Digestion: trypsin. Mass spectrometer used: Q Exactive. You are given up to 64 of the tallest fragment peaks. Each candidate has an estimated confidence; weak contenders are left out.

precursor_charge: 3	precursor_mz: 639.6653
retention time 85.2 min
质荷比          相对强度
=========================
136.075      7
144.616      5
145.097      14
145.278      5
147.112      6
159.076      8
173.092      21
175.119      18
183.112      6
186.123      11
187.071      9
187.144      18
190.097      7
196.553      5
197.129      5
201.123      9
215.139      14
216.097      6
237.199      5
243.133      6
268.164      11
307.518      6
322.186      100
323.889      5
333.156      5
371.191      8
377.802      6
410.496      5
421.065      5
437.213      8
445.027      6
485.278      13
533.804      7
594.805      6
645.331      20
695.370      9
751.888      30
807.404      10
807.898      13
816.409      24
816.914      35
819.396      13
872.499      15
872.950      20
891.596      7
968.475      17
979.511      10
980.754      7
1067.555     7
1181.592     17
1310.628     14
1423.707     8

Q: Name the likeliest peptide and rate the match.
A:
#1 ATLENVTNVRPLGDDFR (0.99)

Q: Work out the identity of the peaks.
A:
- 145.097: a2
- 173.092: b2
- 175.119: y1
- 183.112: internal-VT-H2O
- 187.144: internal-TL-CO
- 197.129: internal-TL-H2O
- 201.123: internal-VT
- 215.139: internal-TL
- 216.097: internal-TN
- 243.133: internal-LE
- 268.164: b3-H2O
- 322.186: y2
- 437.213: y3
- 594.805: y10 2+
- 645.331: y11 2+
- 751.888: y13 2+
- 807.404: y14-H2O 2+
- 807.898: y14-NH3 2+
- 816.409: y14 2+
- 816.914: y14 2+ isotope
- 819.396: y7
- 872.950: y15 2+

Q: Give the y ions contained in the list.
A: y1, y2, y3, y7, y10, y11, y13, y14 and y15.